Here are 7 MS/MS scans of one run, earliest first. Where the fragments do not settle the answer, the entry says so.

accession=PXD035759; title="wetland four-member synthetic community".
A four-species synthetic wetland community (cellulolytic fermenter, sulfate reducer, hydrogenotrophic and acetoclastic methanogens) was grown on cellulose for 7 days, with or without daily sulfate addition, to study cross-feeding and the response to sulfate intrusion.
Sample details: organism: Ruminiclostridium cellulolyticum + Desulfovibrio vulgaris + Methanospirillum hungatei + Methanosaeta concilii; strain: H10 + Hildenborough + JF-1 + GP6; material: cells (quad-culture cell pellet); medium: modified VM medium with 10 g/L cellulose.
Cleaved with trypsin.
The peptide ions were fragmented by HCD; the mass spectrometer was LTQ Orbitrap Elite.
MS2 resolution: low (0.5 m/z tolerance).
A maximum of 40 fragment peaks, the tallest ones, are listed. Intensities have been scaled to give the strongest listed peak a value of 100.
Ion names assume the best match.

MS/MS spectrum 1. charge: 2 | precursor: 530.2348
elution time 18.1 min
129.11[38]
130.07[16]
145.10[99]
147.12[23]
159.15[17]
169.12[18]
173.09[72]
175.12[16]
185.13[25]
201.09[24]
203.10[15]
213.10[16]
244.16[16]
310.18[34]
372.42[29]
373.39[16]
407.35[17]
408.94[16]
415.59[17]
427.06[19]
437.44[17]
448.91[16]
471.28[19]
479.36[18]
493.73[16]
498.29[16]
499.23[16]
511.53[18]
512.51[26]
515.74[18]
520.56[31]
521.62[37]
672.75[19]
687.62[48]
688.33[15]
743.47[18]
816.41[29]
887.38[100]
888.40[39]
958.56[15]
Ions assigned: y1 at 147.12 | y2 at 310.18 | y6 at 816.41 | y6^2 at 408.94 | y7 at 887.38 | y8 at 958.56 | b2 at 173.09 | b3 at 244.16 | y1-H2O at 129.11 | a2 at 145.10 | p-H2O^2 at 521.62 | y7 M+1 at 888.40
Matches:
  TAAEFDN(+0.98)YK 0.95

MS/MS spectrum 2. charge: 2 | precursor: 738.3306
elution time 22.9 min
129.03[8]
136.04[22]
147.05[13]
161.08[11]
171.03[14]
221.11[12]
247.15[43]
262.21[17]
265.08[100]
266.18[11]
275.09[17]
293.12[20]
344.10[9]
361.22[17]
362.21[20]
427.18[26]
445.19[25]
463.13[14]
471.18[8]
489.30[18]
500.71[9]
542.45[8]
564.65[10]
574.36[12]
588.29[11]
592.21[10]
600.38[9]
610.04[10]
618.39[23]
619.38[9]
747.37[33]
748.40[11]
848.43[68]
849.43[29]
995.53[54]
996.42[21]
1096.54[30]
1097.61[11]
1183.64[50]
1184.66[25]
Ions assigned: y1 at 147.05 | y2 at 262.21 | y3 at 361.22 | y4 at 489.30 | y5 at 618.39 | y6 at 747.37 | y7 at 848.43 | y8 at 995.53 | y9 at 1096.54 | y10 at 1183.64 | y10^2 at 592.21 | b2 at 293.12 | b2-H2O at 275.09 | b3-H2O at 362.21 | b4-H2O at 463.13 | a2 at 265.08 | a5 or y5-H2O at 600.38 | imm. Y at 136.04 | y5 M+1 at 619.38 | y6 M+1 at 748.40 | y7 M+1 at 849.43 | y8 M+1 at 996.42 | y9 M+1 at 1097.61 | y10 M+1 at 1184.66
Matches:
  EYSTFTQ(+0.98)EQVDK 0.98

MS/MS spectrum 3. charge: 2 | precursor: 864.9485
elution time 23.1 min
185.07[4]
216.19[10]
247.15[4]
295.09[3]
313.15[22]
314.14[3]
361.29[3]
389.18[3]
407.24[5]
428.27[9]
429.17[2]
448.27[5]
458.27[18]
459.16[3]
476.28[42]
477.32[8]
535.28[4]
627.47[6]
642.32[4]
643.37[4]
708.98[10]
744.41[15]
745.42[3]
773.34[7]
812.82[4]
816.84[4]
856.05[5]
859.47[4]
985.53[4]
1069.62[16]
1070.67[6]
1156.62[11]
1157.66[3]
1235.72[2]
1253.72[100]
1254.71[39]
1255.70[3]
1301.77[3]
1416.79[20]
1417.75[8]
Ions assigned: y4 at 428.27 | y7 at 744.41 | y8 at 859.47 | y10 at 1069.62 | y11 at 1156.62 | y12 at 1253.72 | y12^2 at 627.47 | y13 at 1416.79 | y13^2 at 708.98 | b2 at 185.07 | b3 at 313.15 | b4 at 476.28 | b9 at 985.53 | b12 at 1301.77 | y12-H2O at 1235.72 | b3-H2O at 295.09 | b4-H2O at 458.27 | b6-H2O at 642.32 | a4 at 448.27 | p-H2O^2 at 856.05 | y4 M+1 at 429.17 | b4 M+1 at 477.32 | y7 M+1 at 745.42 | y10 M+1 at 1070.67 | y11 M+1 at 1157.66 | y12 M+1 at 1254.71 | y13 M+1 at 1417.75
Matches:
  PSKYPSPLDTSQPVGR 0.99

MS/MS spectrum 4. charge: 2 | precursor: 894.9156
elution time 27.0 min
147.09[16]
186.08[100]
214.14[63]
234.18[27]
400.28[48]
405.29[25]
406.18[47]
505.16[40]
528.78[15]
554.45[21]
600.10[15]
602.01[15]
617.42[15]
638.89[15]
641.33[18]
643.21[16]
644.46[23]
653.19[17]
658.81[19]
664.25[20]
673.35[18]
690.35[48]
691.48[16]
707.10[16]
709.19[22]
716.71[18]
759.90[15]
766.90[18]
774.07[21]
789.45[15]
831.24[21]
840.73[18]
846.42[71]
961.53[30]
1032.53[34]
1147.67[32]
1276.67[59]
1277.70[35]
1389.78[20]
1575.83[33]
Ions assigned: y1 at 147.09 | y2 at 234.18 | y4 at 406.18 | y5 at 505.16 | y7 at 690.35 | y8 at 789.45 | y9 at 846.42 | y10 at 961.53 | y11 at 1032.53 | y12 at 1147.67 | y13 at 1276.67 | y13^2 at 638.89 | y14 at 1389.78 | y15^2 at 759.90 | y16 at 1575.83 | b2 at 214.14 | b4 at 400.28 | y7-NH3 at 673.35 | a2 at 186.08 | y7 M+1 at 691.48 | y13 M+1 at 1277.70
Matches:
  NVGEIEDADGVGQVGN(+0.98)SK 0.95

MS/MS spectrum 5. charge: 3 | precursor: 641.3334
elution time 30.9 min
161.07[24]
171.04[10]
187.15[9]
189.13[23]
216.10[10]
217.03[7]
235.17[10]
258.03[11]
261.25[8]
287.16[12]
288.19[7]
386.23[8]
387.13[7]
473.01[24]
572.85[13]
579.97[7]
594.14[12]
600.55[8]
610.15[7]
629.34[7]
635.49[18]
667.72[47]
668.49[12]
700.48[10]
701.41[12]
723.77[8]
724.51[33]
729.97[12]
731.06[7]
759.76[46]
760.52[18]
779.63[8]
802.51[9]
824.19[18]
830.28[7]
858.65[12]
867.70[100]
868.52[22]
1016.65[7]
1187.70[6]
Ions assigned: y2 at 261.25 | y6 at 701.41 | y7 at 802.51 | y11 at 1187.70 | y11^2 at 594.14 | y12^2 at 667.72 | y13^2 at 724.51 | y14^2 at 759.76 | y15^2 at 824.19 | y16^2 at 867.70 | b2 at 189.13 | y16-H2O^2 at 858.65 | b2-H2O at 171.04 | b3-H2O at 258.03 | b4-H2O at 386.23 | a2 at 161.07 | p-H2O^3 at 635.49
Matches:
  STSQAIFGLSKTPDQ(+0.98)VNK 0.75
  STSQAIFGLSKTPDQVN(+0.98)K 0.15

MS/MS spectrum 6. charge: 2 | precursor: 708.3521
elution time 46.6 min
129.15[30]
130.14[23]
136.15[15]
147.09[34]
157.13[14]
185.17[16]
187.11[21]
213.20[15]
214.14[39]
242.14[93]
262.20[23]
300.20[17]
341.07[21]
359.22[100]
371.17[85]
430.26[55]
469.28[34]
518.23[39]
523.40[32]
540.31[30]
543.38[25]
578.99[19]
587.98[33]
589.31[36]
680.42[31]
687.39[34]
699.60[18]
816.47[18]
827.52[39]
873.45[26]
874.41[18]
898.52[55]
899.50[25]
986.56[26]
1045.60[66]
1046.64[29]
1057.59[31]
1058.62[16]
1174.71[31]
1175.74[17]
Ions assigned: y1 at 147.09 | y2 at 262.20 | y3 at 359.22 | y4 at 430.26 | y5 at 543.38 | y6 at 680.42 | y6^2 at 341.07 | y7 at 827.52 | y8 at 898.52 | y9 at 1045.60 | y9^2 at 523.40 | y10 at 1174.71 | y10^2 at 587.98 | b2 at 242.14 | b3 at 371.17 | b4 at 518.23 | b5 at 589.31 | b7 at 873.45 | b8 at 986.56 | b9 at 1057.59 | y1-H2O at 129.15 | y10-H2O^2 at 578.99 | a2 at 214.14 | p-H2O^2 at 699.60 | b7 M+1 at 874.41 | y8 M+1 at 899.50 | y9 M+1 at 1046.64 | b9 M+1 at 1058.62 | y10 M+1 at 1175.74
Matches:
  (+27.99)-NVEFAFHLAPDK 0.90

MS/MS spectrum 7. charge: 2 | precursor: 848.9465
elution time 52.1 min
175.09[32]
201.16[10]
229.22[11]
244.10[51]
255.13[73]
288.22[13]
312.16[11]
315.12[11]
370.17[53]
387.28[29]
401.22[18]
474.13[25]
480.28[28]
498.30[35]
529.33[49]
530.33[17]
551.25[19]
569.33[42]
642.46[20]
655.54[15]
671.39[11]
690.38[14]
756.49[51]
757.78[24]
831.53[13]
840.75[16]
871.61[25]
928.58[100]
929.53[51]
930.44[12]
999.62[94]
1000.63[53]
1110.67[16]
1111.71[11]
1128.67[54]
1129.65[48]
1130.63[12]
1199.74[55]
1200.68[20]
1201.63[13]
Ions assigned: y1 at 175.09 | y2 at 288.22 | y3 at 401.22 | y5 at 529.33 | y6 at 642.46 | y7 at 756.49 | y8 at 871.61 | y9 at 928.58 | y10 at 999.62 | y11 at 1128.67 | y12 at 1199.74 | b2 at 255.13 | b3 at 370.17 | b4 at 498.30 | b5 at 569.33 | y11-H2O at 1110.67 | y13-H2O^2 at 655.54 | b4-H2O at 480.28 | b5-H2O at 551.25 | p-NH3^2 at 840.75 | y5 M+1 at 530.33 | y9 M+1 at 929.53 | y10 M+1 at 1000.63 | y11-H2O M+1 at 1111.71 | y11 M+1 at 1129.65 | y12 M+1 at 1200.68
Matches:
  (+27.99)-LLDQAEAGDNIGALLR 0.85